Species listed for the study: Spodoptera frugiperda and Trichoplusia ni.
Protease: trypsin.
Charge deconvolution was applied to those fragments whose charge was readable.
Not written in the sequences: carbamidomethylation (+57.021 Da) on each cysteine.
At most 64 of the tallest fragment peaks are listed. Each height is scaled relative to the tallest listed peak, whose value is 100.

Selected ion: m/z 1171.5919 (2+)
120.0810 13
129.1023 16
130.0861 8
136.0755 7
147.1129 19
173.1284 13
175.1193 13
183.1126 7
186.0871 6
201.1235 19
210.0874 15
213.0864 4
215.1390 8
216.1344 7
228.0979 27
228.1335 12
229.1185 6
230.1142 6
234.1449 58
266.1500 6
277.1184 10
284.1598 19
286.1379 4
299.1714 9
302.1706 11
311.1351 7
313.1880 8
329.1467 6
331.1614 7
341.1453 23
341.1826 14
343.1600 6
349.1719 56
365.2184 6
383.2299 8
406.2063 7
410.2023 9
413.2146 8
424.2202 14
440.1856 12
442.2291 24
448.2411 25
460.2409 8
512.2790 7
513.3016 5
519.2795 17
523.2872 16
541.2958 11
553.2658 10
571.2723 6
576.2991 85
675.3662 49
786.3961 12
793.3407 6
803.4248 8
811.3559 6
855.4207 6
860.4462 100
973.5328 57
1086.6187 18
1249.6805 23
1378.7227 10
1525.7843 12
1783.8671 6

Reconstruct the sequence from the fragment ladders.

The neutral mass calculated from the precursor m/z 1171.5919 and charge 2+ is 2341.169 Da.

Take water plus a proton (19.018) as the start and read the y series from the C-terminus:
y1 147.1129: +128.0951 = K
y2 234.1449: +87.0320 = S
y3 349.1719: +115.0270 = D
y4 448.2411: +99.0692 = V
y5 519.2795: +71.0384 = A
y6 576.2991: +57.0196 = G
y7 675.3662: +99.0671 = V
y8 803.4248: +128.0586 = Q
y9 860.4462: +57.0214 = G
y10 973.5328: +113.0866 = L/I
y11 1086.6187: +113.0859 = L/I
y12 1249.6805: +163.0618 = Y
y13 1378.7227: +129.0422 = E
y14 1525.7843: +147.0616 = F
y16 1783.8671: +258.0828 = a mass that would fit E + E
Step from the last y ion to MH+: 558.31 = residues left unassigned

That gives <gap 558.31><gap 258.0828>FEYLLGQVGAVDSK; these steps do not settle the rest. L stands for leucine or isoleucine, which have the same mass.

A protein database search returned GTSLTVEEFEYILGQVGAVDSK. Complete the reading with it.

GTSLTV accounts for the 558.31 gap (calc. 558.301).
EE accounts for the 258.0828 gap (calc. 258.085).
Its calculated mass is 2341.169 Da, and the precursor gives 2341.169.

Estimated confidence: 99%
Assigned peaks: 120.0810 is F immonium, 129.1023 is y1-18, 130.0861 is y1-17, 136.0755 is Y immonium, 147.1129 is y1, 173.1284 is internal SL-28, 183.1126 is internal SL-18, 186.0871 is internal GQ, 201.1235 is internal SL, 215.1390 is internal LT, 216.1344 is y2-18, 228.0979 is b3-18, 228.1335 is internal QV, 229.1185 is internal VE, 234.1449 is y2, 277.1184 is internal EF, 284.1598 is internal TSL-18, 286.1379 is internal AVD, 299.1714 is internal LGQ, 302.1706 is internal TSL, 331.1614 is y3-18, 341.1826 is b4-18, 343.1600 is internal GAVD, 349.1719 is y3, 442.2291 is b5-18, 448.2411 is y4, 460.2409 is b5, 519.2795 is y5, 541.2958 is b6-18, 553.2658 is internal FEYI, 576.2991 is y6, 675.3662 is y7, 786.3961 is y8-17, 803.4248 is y8, 860.4462 is y9, 973.5328 is y10, 1086.6187 is y11, 1249.6805 is y12, 1378.7227 is y13, 1525.7843 is y14, 1783.8671 is y16